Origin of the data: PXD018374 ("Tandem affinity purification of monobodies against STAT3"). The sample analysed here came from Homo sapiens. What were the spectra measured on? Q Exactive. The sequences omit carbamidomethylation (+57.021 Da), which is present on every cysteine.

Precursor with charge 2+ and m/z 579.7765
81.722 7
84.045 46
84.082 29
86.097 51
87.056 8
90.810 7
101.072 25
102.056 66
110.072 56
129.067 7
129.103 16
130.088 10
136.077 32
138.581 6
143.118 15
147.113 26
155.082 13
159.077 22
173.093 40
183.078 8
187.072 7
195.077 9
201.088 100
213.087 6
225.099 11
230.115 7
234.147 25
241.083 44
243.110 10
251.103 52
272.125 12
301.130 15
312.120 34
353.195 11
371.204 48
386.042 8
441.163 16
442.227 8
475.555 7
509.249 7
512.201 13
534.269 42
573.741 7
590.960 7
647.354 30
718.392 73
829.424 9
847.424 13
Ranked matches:
1. [Dehydrated]-EEAEALYHSK (very high, 99%)
Modifications: dehydration on the N-terminus | Precursor mass error: +2.7 ppm | Bond coverage: 8 of 9 | Observed mass: 1157.538 Da | Residues the ladder does not order: E1-E2
Ion assignments:
147.113  y1+
234.147  y2+
371.204  y3+
534.269  y4+
647.354  y5+
718.392  y6+
241.083  b2+
312.120  b3+
441.163  b4+
512.201  b5+
129.103  y1-H2O+
130.088  y1-NH3+
353.195  y3-H2O+
829.424  y7-H2O+
84.045  a1+
213.087  a2+
173.093  EA-CO internal
183.078  EA-H2O internal
201.088  EA internal
225.099  HS internal
272.125  AEA internal
301.130  YH internal
84.082  imm K-NH3
86.097  imm L/I
102.056  imm E
110.072  imm H
136.077  imm Y